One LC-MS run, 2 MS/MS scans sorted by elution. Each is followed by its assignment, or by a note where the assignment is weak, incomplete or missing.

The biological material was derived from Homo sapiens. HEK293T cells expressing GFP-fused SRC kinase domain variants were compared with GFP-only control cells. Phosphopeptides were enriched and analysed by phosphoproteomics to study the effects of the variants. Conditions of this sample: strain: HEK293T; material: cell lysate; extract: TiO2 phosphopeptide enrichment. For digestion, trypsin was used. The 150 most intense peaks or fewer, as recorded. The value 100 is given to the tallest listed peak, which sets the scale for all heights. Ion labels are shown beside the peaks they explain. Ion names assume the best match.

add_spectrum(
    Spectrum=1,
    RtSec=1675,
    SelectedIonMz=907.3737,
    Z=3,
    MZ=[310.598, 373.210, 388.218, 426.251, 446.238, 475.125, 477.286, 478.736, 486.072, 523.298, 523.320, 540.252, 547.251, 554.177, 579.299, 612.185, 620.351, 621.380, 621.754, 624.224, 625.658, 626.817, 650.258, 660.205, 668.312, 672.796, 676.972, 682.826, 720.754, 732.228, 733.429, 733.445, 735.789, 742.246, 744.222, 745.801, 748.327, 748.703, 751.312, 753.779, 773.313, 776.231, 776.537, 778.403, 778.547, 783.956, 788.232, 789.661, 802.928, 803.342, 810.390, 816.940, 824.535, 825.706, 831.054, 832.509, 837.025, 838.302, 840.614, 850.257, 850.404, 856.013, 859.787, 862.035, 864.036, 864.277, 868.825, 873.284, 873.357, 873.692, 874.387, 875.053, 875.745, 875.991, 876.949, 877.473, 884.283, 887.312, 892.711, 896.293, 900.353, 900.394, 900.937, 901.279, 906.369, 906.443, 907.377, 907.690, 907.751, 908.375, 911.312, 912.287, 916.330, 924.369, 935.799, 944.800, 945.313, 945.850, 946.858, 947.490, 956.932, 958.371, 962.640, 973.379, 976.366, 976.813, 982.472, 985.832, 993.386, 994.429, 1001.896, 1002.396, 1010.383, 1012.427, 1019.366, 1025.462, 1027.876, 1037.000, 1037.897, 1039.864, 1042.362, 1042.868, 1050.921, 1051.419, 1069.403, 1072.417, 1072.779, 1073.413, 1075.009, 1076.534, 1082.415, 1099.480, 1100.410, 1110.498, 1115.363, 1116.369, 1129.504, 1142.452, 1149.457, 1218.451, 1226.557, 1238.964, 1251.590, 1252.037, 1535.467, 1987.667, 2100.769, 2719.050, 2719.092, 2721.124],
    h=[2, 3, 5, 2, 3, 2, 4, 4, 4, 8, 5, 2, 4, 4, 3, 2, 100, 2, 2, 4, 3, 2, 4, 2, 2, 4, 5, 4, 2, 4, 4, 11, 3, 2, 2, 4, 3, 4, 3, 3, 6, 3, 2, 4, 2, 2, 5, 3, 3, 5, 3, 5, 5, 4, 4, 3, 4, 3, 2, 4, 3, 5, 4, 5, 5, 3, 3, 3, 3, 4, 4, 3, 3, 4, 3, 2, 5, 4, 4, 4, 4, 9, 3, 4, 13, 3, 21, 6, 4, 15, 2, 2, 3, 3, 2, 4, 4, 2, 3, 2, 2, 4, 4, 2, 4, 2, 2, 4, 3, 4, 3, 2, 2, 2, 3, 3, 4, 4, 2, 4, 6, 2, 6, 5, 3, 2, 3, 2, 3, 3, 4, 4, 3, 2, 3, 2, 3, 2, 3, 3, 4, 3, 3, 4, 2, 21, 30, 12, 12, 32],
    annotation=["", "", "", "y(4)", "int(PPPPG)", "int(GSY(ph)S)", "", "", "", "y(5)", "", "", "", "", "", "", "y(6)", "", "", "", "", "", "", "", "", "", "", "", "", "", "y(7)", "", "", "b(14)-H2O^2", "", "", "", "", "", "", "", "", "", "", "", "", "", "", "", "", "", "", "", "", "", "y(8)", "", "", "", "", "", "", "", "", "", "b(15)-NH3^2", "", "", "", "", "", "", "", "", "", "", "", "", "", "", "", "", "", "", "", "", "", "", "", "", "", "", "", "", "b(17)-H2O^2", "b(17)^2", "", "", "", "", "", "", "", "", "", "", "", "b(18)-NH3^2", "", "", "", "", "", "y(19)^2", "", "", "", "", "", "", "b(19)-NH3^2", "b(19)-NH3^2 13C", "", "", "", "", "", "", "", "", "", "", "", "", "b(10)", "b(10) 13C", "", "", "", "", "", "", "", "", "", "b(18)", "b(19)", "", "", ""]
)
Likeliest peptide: HAASY(ph)SSDSENQGSY(ph)SGVIPPPPGR
Chance of being right: 20%
Not ruled out: HAASYSSDSENQGSY(ph)S(ph)GVIPPPPGR, 15%; HAASYSSDSENQGS(ph)Y(ph)SGVIPPPPGR, 10%

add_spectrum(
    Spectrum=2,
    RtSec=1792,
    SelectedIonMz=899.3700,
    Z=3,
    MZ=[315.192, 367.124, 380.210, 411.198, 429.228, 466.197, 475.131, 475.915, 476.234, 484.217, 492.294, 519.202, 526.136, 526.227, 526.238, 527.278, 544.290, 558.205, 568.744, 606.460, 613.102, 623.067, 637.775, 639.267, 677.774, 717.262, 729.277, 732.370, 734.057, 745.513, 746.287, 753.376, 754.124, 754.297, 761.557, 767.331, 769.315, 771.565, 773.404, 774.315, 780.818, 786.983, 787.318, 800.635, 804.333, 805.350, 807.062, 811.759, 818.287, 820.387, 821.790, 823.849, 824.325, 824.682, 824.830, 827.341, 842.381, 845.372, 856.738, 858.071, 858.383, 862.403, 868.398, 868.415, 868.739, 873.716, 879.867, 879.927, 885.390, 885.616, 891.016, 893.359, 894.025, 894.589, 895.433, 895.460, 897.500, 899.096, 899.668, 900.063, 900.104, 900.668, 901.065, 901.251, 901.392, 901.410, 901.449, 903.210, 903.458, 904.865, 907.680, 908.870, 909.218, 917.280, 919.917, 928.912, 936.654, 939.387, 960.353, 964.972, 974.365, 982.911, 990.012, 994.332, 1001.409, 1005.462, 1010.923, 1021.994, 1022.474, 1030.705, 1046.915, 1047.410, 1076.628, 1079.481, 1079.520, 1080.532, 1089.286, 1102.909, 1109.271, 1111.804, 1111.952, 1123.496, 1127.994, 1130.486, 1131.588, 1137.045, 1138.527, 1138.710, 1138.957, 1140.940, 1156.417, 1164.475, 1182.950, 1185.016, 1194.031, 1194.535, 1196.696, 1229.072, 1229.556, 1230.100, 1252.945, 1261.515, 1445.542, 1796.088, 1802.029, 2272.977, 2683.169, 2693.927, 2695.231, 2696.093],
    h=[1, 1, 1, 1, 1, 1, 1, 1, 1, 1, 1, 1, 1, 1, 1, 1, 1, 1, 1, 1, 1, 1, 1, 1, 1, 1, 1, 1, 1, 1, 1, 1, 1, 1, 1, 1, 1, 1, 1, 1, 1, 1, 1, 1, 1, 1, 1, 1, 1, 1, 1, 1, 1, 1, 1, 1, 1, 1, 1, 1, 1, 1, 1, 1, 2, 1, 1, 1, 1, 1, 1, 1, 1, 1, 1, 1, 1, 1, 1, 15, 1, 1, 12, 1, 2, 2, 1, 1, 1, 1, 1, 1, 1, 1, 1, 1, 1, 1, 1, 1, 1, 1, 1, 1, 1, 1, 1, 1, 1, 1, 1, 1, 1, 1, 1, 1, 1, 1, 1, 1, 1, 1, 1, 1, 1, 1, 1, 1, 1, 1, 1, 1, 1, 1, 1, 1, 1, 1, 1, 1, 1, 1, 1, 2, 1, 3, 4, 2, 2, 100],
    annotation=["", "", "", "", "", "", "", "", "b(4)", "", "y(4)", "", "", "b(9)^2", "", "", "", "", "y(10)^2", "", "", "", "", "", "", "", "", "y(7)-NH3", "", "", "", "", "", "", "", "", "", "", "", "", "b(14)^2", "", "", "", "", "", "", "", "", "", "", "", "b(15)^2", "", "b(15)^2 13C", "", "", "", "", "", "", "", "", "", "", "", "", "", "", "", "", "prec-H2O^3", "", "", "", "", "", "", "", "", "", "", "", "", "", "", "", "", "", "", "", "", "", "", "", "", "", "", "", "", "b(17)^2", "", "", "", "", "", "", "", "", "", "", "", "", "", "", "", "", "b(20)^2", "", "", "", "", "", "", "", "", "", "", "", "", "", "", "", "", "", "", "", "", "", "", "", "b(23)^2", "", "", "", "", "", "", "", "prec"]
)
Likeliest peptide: (pyro)-QVQHEESTEGEADHSGY(ph)AGELGFR
Chance of being right: 45%
Not ruled out: (pyro)-QVQHEESTEGEADHS(ph)GYAGELGFR, 5%